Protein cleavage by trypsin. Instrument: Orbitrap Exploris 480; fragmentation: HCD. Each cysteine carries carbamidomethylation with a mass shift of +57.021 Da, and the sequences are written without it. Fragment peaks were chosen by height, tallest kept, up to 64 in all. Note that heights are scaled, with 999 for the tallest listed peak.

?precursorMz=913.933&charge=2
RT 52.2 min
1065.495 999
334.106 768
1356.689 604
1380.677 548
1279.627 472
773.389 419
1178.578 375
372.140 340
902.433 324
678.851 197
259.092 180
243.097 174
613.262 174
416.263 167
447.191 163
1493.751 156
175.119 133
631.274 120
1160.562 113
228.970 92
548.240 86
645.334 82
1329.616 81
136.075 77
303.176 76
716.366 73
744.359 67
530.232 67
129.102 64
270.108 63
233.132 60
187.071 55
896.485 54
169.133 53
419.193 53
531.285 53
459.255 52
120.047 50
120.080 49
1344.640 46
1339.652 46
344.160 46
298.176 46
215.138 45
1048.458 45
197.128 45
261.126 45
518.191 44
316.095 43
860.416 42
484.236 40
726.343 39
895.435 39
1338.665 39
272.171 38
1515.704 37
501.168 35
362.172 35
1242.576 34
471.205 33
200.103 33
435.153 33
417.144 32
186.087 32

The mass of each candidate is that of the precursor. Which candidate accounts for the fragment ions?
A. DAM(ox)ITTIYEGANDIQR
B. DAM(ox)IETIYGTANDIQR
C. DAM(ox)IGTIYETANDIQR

It's A: DAM(ox)ITTIYEGANDIQR.

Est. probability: 99%
Annotated peaks:
- y1, 175.119
- y2, 303.176
- y3, 416.263
- y4, 531.285
- y5, 645.334
- y6, 716.366
- y7, 773.389
- y8, 902.433
- y9, 1065.495
- y10, 1178.578
- y11, 1279.627
- y12, 1380.677
- y13, 1493.751
- b2, 187.071
- b3, 334.106
- b4, 447.191
- b5, 548.240
- y10-18, 1160.562
- b3-64, 270.108
- b3-18, 316.095
- b5-64, 484.236
- b5-18, 530.232
- b6-18, 631.274
- b7-18, 744.359
- a4, 419.193
- AN internal, 186.087
- IT-18 internal, 197.128
- IT internal, 215.138
- M(ox)I-28 internal, 233.132
- M(ox)I internal, 261.126
- M(ox)IT internal, 362.172
- immonium Y, 136.075